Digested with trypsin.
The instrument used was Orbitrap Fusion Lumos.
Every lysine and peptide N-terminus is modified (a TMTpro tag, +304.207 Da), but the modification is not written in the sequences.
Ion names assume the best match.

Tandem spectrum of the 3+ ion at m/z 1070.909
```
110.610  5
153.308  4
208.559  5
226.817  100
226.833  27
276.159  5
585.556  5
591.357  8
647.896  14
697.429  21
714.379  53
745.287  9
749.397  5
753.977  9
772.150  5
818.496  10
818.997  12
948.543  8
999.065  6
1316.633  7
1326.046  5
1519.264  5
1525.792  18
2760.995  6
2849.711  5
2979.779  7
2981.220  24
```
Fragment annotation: y6 at 714.379, b4 at 749.397, b5^2 +K at 591.357, b6^2 +L at 647.896, b7^2 +V at 697.429, b8^2 +I at 753.977, b9^2 +E at 818.496, b11^2 +ME at 948.543, b12^2 +T at 999.065, b9^2 iso1 at 818.997
Match: TDLDKLVIEMETNGTIDPEEAIR - fairly confident, 90%
Modified residues: only the fixed ones | Formula: C126[13C]14H234N30[15N]4O48S | Calculated monoisotopic mass: 3209.6987 Da | Intensity explained: 38% | Backbone bonds with an ion: 9 of 22 | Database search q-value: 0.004 | Stretches of unproven order: T1-D4, M10-E11, N13-D17, P18-R23